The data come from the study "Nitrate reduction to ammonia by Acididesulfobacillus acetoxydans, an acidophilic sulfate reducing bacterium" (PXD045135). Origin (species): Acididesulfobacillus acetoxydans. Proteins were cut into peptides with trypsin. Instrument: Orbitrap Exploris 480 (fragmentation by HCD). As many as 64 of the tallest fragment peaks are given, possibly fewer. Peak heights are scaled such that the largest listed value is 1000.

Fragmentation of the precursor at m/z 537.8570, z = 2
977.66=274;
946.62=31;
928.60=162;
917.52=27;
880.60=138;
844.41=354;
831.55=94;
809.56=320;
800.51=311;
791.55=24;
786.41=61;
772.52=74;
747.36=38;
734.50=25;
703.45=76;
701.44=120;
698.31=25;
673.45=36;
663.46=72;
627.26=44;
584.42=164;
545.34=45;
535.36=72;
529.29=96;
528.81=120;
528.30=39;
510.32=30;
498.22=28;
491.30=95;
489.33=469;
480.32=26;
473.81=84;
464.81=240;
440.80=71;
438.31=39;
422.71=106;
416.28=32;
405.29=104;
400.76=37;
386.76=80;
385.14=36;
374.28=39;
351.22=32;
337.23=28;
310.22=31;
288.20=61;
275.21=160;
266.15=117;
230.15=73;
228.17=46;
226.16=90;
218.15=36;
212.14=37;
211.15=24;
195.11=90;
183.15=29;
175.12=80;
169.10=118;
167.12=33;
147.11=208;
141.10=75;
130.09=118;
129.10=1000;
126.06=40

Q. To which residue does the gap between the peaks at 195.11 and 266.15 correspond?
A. The gap comes to 71.04. The residue that fits is alanine (A), residue mass 71.04.

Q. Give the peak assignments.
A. 129.10: y1-H2O; 130.09: y1-NH3; 141.10: PA-CO internal; 147.11: y1; 167.12: a2; 169.10: PA internal; 183.15: PI-CO internal; 195.11: b2; 211.15: PI internal; 226.16: PK internal; 228.17: VK internal; 266.15: b3; 275.21: y2; 310.22: PIV internal; 351.22: b7++; 374.28: y3; 400.76: b8++; 405.29: y7++; 438.31: KPIV internal; 440.80: y8++; 464.81: b9++; 489.33: y9++; 491.30: b5; 535.36: PKPIV internal; 584.42: y5; 663.46: PKPIVK internal; 673.45: a7; 701.44: b7; 772.52: a8; 800.51: b8; 809.56: y7; 880.60: y8; 928.60: b9; 977.66: y9

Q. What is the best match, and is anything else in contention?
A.
  PPAPKPIVKK (confident, 99%)

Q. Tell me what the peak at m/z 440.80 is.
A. m/z 440.80 is labelled y8++, which refers to the last 8 residues (APKPIVKK), charge 2+.

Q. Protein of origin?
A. Quinonprotein alcohol dehydrogenase-like superfamily (DEACI_2537, A0A8S0XXM2), residues 196 to 205.